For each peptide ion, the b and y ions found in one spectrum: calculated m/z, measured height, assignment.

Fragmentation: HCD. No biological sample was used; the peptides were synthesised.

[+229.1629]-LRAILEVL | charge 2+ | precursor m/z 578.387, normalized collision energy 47
132.102	55	y1
231.170	27	y2
342.242	93	b4(2+)
343.254	39	b1
398.784	95	b5(2+)
463.305	100	b6(2+)
499.355	36	b2
570.393	25	b3
683.477	43	b4
796.561	41	b5
925.603	48	b6

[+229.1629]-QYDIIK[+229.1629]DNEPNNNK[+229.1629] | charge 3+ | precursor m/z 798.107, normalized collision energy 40
358.229	46	b1
376.276	26	y1
408.232	2	y5(2+)
490.319	16	y2
521.292	12	b2
604.362	16	y3
610.376	8	b6(2+)
636.319	100	b3
667.890	30	b7(2+)
718.405	11	y4
724.911	14	b8(2+)
749.403	33	b4
765.917	7	y9(2+)
789.432	17	b9(2+)
815.457	75	y5
822.459	4	y10(2+)
837.959	2	b10(2+)
862.487	23	b5
879.002	8	y11(2+)
894.980	3	b11(2+)
936.515	3	y12(2+)
944.500	7	y6
952.002	3	b12(2+)
1009.023	2	b13(2+)
1018.047	6	y13(2+)
1058.543	18	y7
1173.570	9	y8
1334.772	5	b7
1448.815	2	b8
1577.858	2	b9

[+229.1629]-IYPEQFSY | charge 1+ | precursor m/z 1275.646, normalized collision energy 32
182.081	2	y1
269.113	3	y2
343.254	48	b1
506.318	100	b2
544.240	2	y4
603.370	3	b3
732.413	29	b4
770.336	17	y6
860.472	31	b5
933.399	11	y7
1007.540	16	b6
1094.572	7	b7